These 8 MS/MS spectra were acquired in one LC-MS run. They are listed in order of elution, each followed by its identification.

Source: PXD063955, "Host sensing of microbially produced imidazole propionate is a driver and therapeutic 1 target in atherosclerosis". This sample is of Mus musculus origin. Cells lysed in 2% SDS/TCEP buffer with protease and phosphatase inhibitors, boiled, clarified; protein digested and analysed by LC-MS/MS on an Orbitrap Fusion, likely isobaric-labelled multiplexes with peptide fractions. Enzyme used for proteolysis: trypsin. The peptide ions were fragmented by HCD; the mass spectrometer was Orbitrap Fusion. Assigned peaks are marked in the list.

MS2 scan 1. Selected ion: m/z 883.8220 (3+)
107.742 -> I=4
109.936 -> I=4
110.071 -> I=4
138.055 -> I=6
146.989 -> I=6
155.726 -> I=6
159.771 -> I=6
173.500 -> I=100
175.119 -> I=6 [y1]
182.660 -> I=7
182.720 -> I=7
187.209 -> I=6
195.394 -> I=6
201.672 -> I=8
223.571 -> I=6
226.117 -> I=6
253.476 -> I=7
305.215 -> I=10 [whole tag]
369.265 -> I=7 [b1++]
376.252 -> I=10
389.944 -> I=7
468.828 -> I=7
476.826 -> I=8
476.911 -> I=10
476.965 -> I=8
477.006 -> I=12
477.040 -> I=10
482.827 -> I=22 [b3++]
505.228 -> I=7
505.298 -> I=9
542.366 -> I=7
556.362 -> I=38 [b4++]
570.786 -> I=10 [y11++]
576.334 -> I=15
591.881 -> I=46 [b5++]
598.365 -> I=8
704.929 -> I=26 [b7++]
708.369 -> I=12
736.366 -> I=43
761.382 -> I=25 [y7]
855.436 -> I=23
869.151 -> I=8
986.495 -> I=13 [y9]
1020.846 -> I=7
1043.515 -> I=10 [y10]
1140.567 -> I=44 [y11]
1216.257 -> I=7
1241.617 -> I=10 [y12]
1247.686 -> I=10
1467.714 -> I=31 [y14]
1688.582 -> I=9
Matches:
#1 (tmtpro)-K(tmtpro)VQFAPETPGPQPSAETTR	99%
Modified residues: a TMTpro tag on the N-terminus and a TMTpro tag on K1
Precursor error: +0.9 ppm
From protein: Beta-arrestin-2 (Arrb2, Q91YI4)
Location: 171-189
Protein's organism: Mus musculus
Neutral mass: 2648.444 Da
Order not shown by the fragments: V2-Q3, P6-E7, P11-Q12, P13-T18

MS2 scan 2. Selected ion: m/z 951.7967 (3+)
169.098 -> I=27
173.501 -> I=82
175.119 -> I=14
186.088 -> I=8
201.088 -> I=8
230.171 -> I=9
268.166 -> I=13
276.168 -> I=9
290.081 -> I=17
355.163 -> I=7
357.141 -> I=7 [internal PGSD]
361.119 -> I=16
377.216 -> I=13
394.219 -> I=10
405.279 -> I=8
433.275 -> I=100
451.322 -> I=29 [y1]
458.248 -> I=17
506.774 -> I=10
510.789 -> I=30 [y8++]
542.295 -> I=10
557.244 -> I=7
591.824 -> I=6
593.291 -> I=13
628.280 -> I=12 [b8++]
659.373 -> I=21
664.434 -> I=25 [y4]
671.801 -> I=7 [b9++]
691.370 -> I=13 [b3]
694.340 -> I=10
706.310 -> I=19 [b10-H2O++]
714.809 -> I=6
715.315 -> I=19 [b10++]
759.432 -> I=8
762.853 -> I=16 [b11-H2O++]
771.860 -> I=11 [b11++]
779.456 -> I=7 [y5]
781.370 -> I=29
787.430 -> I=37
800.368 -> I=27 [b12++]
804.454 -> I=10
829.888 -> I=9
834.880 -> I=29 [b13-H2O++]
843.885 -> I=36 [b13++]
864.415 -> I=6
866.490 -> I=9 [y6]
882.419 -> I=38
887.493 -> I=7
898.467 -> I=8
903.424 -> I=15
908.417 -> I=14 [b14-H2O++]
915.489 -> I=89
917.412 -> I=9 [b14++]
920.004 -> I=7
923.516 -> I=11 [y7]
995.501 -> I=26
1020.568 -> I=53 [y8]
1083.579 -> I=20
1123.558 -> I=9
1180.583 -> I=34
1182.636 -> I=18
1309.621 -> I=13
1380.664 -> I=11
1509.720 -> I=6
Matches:
#1 (tmtpro)-RDDEC(cam)SSTSSLGSFPGSDGGVK(tmtpro)	99%
Modified residues: a TMTpro tag on the N-terminus, carbamidomethylation on C5 and a TMTpro tag on K22
Precursor error: -2.1 ppm
From protein: Ubiquitin carboxyl-terminal hydrolase 4 (Usp4, P35123)
Location: 922-943
Protein's organism: Mus musculus
Neutral mass: 2852.368 Da
Order not shown by the fragments: R1-D3, E4-T8, G19-V21
Further peaks fit a co-eluting peptide: (tmtpro)-QPEQQPAVC(cam)EAEGQLTSTSETTR/3 at m/z 951.13, with 175.119 y1, 276.168 y2, 377.216 y3, 593.291 y5, 659.373 b3, 694.340 y6, 781.370 y7, 787.430 b4, 882.419 y8, 915.489 b5, 995.501 y9, 1083.579 b7, 1123.558 y10, 1180.583 y11, 1309.621 y12, 1380.664 y13

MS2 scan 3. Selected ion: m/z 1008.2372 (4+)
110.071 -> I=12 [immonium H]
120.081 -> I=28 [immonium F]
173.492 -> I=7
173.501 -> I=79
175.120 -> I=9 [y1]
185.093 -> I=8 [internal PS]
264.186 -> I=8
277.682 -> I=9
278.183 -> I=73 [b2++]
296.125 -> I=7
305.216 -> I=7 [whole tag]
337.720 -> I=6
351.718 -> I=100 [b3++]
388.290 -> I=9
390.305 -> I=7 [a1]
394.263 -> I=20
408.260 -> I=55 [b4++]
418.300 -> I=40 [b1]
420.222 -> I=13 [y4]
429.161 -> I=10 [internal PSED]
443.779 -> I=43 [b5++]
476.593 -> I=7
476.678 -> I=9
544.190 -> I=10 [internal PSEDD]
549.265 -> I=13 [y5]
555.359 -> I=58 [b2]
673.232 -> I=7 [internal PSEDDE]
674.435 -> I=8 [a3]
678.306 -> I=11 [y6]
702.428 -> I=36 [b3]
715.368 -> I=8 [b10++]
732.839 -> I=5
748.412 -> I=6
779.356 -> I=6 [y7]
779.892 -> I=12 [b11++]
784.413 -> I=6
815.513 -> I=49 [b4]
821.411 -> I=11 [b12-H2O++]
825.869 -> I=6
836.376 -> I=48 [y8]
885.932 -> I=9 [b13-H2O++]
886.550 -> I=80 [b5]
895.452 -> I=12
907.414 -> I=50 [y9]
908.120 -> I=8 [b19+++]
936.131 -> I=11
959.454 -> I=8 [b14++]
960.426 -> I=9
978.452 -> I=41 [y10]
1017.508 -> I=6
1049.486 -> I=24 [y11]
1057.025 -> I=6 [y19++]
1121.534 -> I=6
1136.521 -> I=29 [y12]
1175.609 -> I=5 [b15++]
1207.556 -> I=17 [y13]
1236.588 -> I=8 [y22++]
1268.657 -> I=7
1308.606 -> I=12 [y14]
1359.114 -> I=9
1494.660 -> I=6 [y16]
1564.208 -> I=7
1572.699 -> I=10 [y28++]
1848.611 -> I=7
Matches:
#1 (tmtpro)-LHFLAPSEDDETEEK(tmtpro)GEGETASAAAGTEEGTSR	99%
Modified residues: a TMTpro tag on the N-terminus and a TMTpro tag on K15
Precursor error: -0.6 ppm
From protein: Prolyl 3-hydroxylase OGFOD1 (Ogfod1, Q3U0K8)
Location: 365-397
Protein's organism: Mus musculus
Neutral mass: 4028.920 Da
Order not shown by the fragments: P6-D10, T12-E14, G16-E17, G18-E19, G30-S32

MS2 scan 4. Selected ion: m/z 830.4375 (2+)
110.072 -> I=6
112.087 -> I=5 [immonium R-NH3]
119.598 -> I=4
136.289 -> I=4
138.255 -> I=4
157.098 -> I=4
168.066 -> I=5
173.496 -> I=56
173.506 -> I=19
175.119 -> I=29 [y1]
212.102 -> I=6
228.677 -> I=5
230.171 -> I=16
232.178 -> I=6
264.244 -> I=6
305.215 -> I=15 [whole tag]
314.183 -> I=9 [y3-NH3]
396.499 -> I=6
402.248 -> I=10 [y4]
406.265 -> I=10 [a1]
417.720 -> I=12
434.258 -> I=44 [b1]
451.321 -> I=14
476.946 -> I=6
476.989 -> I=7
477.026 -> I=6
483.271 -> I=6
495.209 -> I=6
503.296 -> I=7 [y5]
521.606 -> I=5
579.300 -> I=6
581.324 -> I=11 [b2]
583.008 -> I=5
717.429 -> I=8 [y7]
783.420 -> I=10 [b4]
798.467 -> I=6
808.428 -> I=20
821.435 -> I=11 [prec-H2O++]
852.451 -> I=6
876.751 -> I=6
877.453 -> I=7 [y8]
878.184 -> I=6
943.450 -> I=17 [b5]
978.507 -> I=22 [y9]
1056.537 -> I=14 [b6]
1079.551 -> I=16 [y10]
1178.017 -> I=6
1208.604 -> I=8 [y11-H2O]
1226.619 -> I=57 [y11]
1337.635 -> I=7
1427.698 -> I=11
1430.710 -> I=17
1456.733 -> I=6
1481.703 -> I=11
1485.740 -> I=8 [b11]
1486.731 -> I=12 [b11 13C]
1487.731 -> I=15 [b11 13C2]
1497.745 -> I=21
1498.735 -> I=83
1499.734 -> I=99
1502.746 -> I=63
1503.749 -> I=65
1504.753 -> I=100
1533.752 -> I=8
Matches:
#1 (tmtpro)-EFTTC(cam)LTTAGVR	99%
Modified residues: a TMTpro tag on the N-terminus and carbamidomethylation on C5
Precursor error: -1.1 ppm
From protein: Protein FAM114A2 (Fam114a2, Q8VE88)
Location: 430-441
Protein's organism: Mus musculus
Neutral mass: 1658.860 Da
Order not shown by the fragments: A9-V11

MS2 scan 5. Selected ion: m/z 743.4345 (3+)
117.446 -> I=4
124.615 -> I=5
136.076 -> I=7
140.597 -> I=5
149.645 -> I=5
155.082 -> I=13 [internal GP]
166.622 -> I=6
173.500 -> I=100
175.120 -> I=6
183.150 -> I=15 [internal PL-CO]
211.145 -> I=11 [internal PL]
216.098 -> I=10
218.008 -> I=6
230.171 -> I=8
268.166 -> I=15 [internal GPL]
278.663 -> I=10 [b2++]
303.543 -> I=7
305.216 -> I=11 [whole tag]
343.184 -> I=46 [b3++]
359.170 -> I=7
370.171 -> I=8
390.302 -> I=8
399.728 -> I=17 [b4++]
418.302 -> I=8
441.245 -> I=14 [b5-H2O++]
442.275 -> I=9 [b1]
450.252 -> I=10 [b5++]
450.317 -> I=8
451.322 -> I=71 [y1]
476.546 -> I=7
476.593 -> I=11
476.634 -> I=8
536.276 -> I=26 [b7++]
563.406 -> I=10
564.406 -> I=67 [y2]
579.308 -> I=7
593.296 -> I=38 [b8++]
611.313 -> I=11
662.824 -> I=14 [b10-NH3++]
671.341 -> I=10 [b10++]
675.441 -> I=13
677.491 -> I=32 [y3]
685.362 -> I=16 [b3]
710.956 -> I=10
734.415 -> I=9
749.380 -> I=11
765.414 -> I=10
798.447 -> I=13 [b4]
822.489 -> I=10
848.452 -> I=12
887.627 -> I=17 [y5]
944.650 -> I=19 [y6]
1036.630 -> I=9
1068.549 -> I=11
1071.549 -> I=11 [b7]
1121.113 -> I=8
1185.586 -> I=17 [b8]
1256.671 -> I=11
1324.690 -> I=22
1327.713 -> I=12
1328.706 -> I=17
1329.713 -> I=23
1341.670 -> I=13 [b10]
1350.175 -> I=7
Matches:
#1 (tmtpro)-HNELTGDNVGPLILK(tmtpro)	99%
Modified residues: a TMTpro tag on the N-terminus and a TMTpro tag on K15
Precursor error: -0.2 ppm
From protein: CDGSH iron-sulfur domain-containing protein 2 (Cisd2, Q9CQB5)
Location: 117-131
Protein's organism: Mus musculus
Neutral mass: 2227.282 Da
Order not shown by the fragments: G6-D7, P11-L12

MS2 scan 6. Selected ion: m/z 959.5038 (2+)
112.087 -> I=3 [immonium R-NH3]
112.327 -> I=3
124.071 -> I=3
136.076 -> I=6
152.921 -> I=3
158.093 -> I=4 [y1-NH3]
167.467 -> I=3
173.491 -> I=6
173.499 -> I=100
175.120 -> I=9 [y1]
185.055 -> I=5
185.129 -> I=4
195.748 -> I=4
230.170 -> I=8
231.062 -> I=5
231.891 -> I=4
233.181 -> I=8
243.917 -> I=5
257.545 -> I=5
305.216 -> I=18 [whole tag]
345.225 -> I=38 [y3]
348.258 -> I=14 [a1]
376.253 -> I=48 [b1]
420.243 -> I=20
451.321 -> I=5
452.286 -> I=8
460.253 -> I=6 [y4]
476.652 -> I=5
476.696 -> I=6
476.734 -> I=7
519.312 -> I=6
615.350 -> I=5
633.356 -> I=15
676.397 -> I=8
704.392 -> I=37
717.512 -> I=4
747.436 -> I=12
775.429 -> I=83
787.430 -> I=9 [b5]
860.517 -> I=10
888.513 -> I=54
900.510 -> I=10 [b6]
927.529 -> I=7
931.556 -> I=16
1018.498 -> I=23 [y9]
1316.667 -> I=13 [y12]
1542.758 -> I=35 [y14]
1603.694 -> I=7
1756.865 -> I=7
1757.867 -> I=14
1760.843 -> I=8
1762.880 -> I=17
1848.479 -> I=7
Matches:
#1 (tmtpro)-APEGQLPAFNEDGLR	99%
Modified residues: a TMTpro tag on the N-terminus
Precursor error: +0.7 ppm
From protein: DNA replication complex GINS protein PSF1 (Gins1, Q9CZ15)
Location: 16-30
Protein's organism: Mus musculus
Neutral mass: 1916.993 Da
Order not shown by the fragments: P2-E3, G4-Q5, P7-E11, G13-L14

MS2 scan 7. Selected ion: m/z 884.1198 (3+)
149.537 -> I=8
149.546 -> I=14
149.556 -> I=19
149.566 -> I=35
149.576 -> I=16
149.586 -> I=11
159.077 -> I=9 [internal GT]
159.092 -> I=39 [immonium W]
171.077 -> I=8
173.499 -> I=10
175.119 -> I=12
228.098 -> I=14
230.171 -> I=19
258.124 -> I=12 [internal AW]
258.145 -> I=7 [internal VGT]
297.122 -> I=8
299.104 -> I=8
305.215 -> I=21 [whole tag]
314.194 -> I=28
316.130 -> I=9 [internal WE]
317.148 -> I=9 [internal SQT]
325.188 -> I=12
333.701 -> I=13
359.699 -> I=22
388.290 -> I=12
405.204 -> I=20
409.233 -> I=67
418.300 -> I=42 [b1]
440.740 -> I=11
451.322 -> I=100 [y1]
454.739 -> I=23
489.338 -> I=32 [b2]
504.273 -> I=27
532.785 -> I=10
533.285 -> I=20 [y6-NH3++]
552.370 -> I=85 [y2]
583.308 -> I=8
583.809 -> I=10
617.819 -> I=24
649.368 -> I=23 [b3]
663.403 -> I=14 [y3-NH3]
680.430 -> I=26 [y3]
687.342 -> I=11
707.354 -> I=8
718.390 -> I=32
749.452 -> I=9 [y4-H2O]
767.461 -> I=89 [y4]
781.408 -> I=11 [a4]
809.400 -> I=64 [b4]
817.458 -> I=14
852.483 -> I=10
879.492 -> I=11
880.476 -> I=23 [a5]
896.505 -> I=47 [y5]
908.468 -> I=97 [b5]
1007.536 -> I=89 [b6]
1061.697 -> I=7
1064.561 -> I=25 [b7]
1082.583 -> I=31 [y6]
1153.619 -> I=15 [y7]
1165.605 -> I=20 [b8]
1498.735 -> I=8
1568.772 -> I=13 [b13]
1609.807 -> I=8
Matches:
#1 (tmtpro)-LAC(cam)C(cam)VVGTSSSAAWESQTK(tmtpro)	99%
Modified residues: a TMTpro tag on the N-terminus, carbamidomethylation on C3, carbamidomethylation on C4 and a TMTpro tag on K19
Precursor error: -0.5 ppm
From protein: Extracellular superoxide dismutase [Cu-Zn] (Sod3, O09164)
Location: 219-237
Protein's organism: Mus musculus
Neutral mass: 2649.338 Da
Order not shown by the fragments: S9-A12

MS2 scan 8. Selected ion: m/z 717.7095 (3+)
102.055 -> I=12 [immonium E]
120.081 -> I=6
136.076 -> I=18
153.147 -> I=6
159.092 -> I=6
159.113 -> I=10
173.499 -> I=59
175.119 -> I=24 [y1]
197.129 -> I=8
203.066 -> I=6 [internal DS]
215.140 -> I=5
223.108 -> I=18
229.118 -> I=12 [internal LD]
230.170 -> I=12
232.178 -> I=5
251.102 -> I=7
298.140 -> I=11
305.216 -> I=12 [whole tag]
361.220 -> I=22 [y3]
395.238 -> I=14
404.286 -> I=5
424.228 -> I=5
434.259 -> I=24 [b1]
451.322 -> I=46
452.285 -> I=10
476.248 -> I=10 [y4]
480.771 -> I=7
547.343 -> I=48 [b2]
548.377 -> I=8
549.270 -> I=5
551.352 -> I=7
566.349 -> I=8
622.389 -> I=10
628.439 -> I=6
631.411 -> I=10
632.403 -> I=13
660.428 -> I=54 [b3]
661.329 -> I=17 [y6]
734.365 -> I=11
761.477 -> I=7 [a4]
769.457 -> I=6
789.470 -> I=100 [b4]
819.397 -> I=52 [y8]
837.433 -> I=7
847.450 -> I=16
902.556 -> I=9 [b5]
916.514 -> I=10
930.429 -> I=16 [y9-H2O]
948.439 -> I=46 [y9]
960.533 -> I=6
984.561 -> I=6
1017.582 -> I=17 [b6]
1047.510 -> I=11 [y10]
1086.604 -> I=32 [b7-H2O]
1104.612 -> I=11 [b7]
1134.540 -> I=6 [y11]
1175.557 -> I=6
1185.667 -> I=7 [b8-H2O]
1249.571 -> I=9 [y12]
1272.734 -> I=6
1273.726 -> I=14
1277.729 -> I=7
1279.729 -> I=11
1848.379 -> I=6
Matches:
#1 (tmtpro)-ELLELDSVETGGQDSVR	99%
Modified residues: a TMTpro tag on the N-terminus
Precursor error: +1.8 ppm
From protein: BAG family molecular chaperone regulator 4 (Bag4, Q8CI61)
Location: 419-435
Protein's organism: Mus musculus
Neutral mass: 2150.107 Da
Order not shown by the fragments: T10-G11, G12-Q13, S15-V16